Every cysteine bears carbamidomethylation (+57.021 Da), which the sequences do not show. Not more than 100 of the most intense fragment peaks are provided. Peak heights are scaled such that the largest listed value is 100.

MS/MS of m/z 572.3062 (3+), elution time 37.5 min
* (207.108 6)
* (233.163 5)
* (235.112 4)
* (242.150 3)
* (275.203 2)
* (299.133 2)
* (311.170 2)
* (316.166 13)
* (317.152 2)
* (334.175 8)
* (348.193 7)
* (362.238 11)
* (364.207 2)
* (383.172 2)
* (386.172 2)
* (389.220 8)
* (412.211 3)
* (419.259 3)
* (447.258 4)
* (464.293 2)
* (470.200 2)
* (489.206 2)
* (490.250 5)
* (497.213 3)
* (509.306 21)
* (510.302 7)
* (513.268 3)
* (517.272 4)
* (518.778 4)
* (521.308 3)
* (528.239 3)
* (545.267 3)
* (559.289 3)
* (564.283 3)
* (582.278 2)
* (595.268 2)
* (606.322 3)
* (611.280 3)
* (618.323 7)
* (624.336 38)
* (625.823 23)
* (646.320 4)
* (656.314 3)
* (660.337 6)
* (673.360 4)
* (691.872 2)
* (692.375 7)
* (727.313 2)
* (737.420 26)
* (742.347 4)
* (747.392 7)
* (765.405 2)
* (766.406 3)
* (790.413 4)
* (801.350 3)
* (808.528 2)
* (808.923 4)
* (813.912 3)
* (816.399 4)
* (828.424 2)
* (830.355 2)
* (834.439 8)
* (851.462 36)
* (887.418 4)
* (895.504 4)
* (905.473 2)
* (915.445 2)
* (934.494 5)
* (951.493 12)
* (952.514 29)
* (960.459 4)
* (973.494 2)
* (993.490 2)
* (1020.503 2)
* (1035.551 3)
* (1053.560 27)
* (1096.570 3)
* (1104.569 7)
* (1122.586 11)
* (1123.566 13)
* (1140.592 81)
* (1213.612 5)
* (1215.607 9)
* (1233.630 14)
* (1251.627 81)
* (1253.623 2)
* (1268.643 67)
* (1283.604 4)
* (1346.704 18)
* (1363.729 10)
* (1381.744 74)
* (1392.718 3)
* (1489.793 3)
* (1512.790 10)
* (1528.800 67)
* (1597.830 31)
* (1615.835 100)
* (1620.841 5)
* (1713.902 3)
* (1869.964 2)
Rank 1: VSFLQSTTNLDFSKK, probability 99%
PTMs: none
Molecular formula: C77H123N19O25
Theoretical neutral mass: 1713.8938 Da
Precursor error: +1.8 ppm
Explained intensity: 75%
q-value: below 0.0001
Identified fragments:
y2: 275.203
y3: 362.238
y4: 509.306
y5: 624.336
y6: 737.420
y7: 851.462
y8: 952.514
y9: 1053.560
y10: 1140.592
y11: 1268.643
y12: 1381.744
y13: 1528.800
y14: 1615.835
b3: 334.175
b4: 447.258
y5-H2O: 606.322
y7-NH3: 834.439
y8-H2O: 934.494
y9-H2O: 1035.551
y9-NH3 2+: 518.778
y10-H2O: 1122.586
y10-NH3: 1123.566
y11-NH3: 1251.627
y11-H2O 2+: 625.823
y12-H2O: 1363.729
y14-H2O: 1597.830
b3-H2O: 316.166
int. LQ: 242.150
int. SFL: 348.193
int. FLQ: 389.220

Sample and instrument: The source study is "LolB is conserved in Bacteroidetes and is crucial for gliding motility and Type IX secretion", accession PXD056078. The biological source of the sample is Flavobacterium johnsoniae. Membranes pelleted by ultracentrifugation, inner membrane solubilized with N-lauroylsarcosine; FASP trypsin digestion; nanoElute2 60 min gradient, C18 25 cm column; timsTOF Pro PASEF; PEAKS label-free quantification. The proteins underwent trypsin digestion. Data were collected on timsTOF Pro.